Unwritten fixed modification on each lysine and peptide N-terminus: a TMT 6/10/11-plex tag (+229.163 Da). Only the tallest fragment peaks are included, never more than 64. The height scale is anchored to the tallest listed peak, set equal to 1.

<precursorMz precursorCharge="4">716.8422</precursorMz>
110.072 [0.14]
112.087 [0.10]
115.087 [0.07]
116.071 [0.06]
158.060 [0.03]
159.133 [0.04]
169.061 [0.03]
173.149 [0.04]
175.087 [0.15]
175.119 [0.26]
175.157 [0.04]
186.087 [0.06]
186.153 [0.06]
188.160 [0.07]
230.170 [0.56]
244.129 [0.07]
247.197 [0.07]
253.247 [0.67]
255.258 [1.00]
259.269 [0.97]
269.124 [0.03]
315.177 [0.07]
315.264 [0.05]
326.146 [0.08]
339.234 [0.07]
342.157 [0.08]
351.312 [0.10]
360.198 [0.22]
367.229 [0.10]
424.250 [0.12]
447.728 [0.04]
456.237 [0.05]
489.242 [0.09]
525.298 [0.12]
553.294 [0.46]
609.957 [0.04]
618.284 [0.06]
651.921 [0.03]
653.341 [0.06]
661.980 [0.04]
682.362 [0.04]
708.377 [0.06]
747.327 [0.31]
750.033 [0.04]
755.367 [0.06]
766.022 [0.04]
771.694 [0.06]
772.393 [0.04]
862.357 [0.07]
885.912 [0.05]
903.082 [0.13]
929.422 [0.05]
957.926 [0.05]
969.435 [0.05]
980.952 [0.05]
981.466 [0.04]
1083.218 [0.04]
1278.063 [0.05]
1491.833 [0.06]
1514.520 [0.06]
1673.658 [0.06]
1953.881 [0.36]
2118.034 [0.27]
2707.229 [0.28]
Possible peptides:
* HGEW[Oxidation]RPSYEKEEDEEEGQR (confidence 0.75)
Neutral mass: 2863.340 Da
Fragment matches: 175.119 (y1+), 360.198 (y3+), 489.242 (y4+), 618.284 (y5+), 747.327 (y6+), 862.357 (y7+), 1953.881 (y14+), 367.229 (b1+), 424.250 (b2+), 553.294 (b3+), 755.367 (b4+), 456.237 (b5++), 2118.034 (b13+), 447.728 (b5-NH3++), 339.234 (a1+), 525.298 (a3+), 110.072 (immonium H), 112.087 (immonium R-NH3), 230.170 (intact tag)

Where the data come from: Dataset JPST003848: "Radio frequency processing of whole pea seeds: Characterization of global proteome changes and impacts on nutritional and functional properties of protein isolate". Organism: Lathyrus oleraceus subsp. oleraceus. Conditions of this sample: material: seed protein isolate. Protease for the digest: trypsin. The experiment used Q Exactive as its mass spectrometer.